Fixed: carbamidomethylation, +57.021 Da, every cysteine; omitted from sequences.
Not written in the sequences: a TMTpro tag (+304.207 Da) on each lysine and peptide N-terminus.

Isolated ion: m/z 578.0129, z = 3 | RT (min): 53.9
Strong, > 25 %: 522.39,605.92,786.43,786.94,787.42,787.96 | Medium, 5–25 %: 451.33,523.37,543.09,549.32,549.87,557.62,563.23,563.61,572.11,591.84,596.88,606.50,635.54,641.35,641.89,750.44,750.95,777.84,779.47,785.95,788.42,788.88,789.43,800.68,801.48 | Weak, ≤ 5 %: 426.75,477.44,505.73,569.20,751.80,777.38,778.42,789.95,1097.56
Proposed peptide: REYVTGSIAK, high
PTMs: only the fixed ones; Chemical formula: C65[13C]14H132N16[15N]4O22; Mass error: -0.4 ppm; Explained intensity: 28%; From protein: Htaa domain-containing protein (KY5_2269c, A0A291Q726); Residues: 258-267; Species: Streptomyces formicae; Neutral mass: 1731.017 Da; Termini: one end was not made by the enzyme; Residues whose order the peaks leave open: R1-V4
Fragment assignments:
522.39 → y2
605.92 → b8 2+
641.35 → b9 2+
451.33 → y1
549.32 → b7 2+
523.37 → y2 iso1
779.47 → y5
596.88 → b8-H2O 2+
635.54 → y3
1097.56 → b7
477.44 → b5 2+
505.73 → b6 2+
426.75 → b4 2+

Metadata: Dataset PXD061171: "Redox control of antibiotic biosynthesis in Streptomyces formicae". Sample from Streptomyces formicae. The sample: material: whole-cell biomass; medium: SFM agar; time: 5 days growth. Proteins were subjected to digestion with trypsin. The fragmentation method was CID, and the measurements were made on Orbitrap Eclipse. Fragment tolerance: 0.5 m/z.